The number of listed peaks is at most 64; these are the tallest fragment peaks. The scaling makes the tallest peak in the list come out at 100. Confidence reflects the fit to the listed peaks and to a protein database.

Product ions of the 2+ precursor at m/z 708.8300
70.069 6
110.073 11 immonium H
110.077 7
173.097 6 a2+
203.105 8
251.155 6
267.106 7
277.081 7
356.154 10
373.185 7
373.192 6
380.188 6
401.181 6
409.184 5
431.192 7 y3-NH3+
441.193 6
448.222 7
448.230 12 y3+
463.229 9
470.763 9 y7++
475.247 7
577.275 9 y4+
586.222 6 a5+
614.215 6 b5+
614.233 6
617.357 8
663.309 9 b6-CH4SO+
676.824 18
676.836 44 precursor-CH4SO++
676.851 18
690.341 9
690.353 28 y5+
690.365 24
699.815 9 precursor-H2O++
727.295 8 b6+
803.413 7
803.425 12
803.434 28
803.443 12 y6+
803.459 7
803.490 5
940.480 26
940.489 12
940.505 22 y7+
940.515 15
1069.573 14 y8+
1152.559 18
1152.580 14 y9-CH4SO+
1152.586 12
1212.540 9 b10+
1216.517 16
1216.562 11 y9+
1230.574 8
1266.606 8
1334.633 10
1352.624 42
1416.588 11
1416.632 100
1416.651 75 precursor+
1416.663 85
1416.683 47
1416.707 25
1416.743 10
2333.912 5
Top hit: AEM(+15.99)EHLLERSW
Confidence in the match: 99%
Modifications: oxidation on M3; Molecular formula: C61H93N17O20S; Intensity explained: 31%; Cleavages seen: 8 of 10; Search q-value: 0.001; Species: Homo sapiens

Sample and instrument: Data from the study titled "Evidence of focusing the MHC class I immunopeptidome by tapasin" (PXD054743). Derived from Homo sapiens. The study asks whether the peptide-editing chaperone tapasin focuses the MHC class I peptide repertoire toward high-affinity ligands. MHC class I peptides were eluted from 721.220 cells engineered to express tapasin and one of three closely related allomorphs: HLA-B*44:02 (tapasin dependent), HLA-B*44:05 (tapasin independent) or HLA-B*44:05 W147A (tapasin dependent). The peptides of each line were fractionated into pools and analysed by mass spectrometry. Recorded for this sample: strain: LCL 721.220; material: B-lymphoblast cell line; genotype: HLA-B*44:05 W147A mutant with tapasin; extract: MHC class I immunoaffinity purified peptides, acid eluted; fraction: 3. No protease was used to prepare these peptides. The measurements were made on TripleTOF 5600.